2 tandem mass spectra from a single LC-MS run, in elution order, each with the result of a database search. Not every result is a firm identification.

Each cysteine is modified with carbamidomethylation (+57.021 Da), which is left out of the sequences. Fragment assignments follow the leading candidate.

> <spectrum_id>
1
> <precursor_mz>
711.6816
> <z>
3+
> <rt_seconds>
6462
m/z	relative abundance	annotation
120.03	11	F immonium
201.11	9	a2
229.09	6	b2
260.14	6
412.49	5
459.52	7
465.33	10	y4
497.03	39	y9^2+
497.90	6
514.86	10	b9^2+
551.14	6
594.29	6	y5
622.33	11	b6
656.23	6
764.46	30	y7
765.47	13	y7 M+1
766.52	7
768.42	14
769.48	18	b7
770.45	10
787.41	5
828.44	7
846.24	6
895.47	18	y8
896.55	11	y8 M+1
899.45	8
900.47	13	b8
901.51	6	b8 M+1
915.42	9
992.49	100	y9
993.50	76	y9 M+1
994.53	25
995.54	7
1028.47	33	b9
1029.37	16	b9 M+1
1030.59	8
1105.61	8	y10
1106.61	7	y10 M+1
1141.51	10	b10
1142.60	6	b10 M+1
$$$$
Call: LN(deam)HNAAFMQIPMGLEGNFK
Probability: 80%
Also possible: LNHN(deam)AAFMQIPMGLEGNFK (confidence 15%)
The site of the modification is ambiguous.

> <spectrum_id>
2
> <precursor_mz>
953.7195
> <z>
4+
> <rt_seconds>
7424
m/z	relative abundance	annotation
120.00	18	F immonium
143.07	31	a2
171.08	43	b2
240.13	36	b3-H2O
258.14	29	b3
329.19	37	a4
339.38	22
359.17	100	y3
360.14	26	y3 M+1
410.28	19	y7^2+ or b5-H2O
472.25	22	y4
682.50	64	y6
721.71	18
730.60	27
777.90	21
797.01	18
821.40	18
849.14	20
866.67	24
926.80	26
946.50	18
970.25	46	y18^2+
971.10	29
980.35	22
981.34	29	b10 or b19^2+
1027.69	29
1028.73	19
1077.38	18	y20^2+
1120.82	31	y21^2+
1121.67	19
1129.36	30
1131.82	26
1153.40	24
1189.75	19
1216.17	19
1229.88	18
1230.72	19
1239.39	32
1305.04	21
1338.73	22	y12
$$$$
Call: VASVASTLETTFETISTLSGVDLENGTCSHPLIPDK with a sodium ion in place of a proton (+21.982 Da); the site is not settled
Probability: 40%

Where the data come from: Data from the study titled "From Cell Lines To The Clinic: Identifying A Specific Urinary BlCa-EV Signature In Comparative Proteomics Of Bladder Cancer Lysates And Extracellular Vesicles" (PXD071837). Sample: Homo sapiens. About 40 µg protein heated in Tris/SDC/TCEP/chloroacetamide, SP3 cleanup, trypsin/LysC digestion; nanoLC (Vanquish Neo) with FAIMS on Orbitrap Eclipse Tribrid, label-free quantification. For digestion, trypsin was used. Fragmentation was carried out by HCD, with Orbitrap Eclipse as the instrument. Expect fragment mass errors of up to 0.5 m/z.